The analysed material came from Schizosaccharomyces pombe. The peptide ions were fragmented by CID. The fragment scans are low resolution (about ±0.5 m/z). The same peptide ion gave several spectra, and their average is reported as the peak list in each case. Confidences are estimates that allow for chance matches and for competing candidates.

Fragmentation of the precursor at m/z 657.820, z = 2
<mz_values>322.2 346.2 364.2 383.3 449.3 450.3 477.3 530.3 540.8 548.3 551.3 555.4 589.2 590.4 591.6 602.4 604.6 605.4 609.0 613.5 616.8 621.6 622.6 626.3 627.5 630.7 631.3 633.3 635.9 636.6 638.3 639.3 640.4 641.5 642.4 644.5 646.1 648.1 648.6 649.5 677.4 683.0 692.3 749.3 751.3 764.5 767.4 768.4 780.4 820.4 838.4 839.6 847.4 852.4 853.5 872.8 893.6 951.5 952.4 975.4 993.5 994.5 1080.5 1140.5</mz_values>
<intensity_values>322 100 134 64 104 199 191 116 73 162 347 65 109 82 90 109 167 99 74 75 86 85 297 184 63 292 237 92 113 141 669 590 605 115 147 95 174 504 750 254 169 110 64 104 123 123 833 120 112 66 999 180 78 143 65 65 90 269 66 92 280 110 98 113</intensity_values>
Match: FSEIAESTQFR
Match probability: 99%
Modifications: none | Monoisotopic mass: 1313.6252 Da | Order not shown by the fragments: F1-S2
Interpreted peaks: 838.4: y7 | 767.4: y6 | 648.6: p-H2O²⁺ | 638.3: y5 | 551.3: y4 | 322.2: y2 | 993.5: b9 | 951.5: y8 | 450.3: y3 | 477.3: b4 | 839.6: y7 iso1 | 677.4: b6 | 548.3: b5 | 364.2: b3 | 764.5: b7 | 768.4: y6 iso1 | 530.3: b5-H2O | 1140.5: b10 | 994.5: b9 iso1 | 449.3: a4 | 346.2: b3-H2O | 1080.5: y9 | 975.4: b9-H2O | 847.4: b8-H2O | 540.8: y9²⁺ | 820.4: y7-H2O | 952.4: y8 iso1